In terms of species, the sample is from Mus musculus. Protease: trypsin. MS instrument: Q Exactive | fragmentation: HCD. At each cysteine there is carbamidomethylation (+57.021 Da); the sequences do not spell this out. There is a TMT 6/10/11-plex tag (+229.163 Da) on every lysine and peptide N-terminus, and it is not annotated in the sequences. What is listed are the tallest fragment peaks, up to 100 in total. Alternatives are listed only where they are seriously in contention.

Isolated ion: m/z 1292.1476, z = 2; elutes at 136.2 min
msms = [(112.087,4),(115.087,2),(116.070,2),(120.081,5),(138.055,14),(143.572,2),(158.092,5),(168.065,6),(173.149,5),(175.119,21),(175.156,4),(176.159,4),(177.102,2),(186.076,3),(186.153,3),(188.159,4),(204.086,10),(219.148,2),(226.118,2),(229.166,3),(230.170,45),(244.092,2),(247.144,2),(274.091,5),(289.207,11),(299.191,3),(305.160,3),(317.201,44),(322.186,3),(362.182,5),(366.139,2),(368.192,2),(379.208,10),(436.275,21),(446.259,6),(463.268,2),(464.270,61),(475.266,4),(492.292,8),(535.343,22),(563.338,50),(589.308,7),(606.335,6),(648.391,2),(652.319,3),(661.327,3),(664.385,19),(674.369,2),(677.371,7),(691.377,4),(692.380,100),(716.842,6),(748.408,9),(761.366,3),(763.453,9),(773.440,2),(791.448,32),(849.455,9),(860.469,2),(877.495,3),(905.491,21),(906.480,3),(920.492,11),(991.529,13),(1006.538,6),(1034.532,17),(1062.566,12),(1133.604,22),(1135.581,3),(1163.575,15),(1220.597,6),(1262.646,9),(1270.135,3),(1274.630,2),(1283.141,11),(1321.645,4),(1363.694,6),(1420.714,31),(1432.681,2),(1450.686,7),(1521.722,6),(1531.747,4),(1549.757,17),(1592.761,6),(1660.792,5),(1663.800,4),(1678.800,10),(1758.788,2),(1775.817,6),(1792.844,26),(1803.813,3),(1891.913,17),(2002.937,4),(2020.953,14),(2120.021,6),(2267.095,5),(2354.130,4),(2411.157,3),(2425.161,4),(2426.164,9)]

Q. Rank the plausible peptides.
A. {"SFVEVNEEGTEAAAATAANIGFR": "confident"}

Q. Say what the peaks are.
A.
imm. R-NH3: 112.087
imm. F: 120.081
y1-NH3: 158.092
y1: 175.119
int(FV-CO): 219.148
whole tag: 230.170
int(NE): 244.092
int(FV): 247.144
a1: 289.207
y2-NH3: 305.160
b1: 317.201
y2: 322.186
y3-NH3: 362.182
y3: 379.208
a2: 436.275
b2-H2O: 446.259
b2: 464.270
y4-NH3: 475.266
y4: 492.292
a3: 535.343
b3: 563.338
y5-NH3: 589.308
y5: 606.335
a4: 664.385
b4-H2O: 674.369
y6: 677.371
b4: 692.380
y7: 748.408
a5: 763.453
b5-H2O: 773.440
b5: 791.448
y8: 849.455
a6: 877.495
b6: 905.491
y9: 920.492
y10: 991.529
a7: 1006.538
b7: 1034.532
y11: 1062.566
y12: 1133.604
a8: 1135.581
b8: 1163.575
b9: 1220.597
y13: 1262.646
precursor-H2O 2+: 1283.141
b10: 1321.645
y14: 1363.694
y15: 1420.714
b11-H2O: 1432.681
b11: 1450.686
b12: 1521.722
y16-H2O: 1531.747
y16: 1549.757
b13: 1592.761
y17-H2O: 1660.792
b14: 1663.800
y17: 1678.800
y18-NH3: 1775.817
y18: 1792.844
y19: 1891.913
y20-H2O: 2002.937
y20: 2020.953
y21: 2120.021
y22: 2267.095

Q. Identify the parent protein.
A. NK13 (Serpinb6b, O08804), residues 322 to 344.

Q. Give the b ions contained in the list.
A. b1, b2, b3, b4, b5, b6, b7, b8, b9, b10, b11, b12, b13 and b14.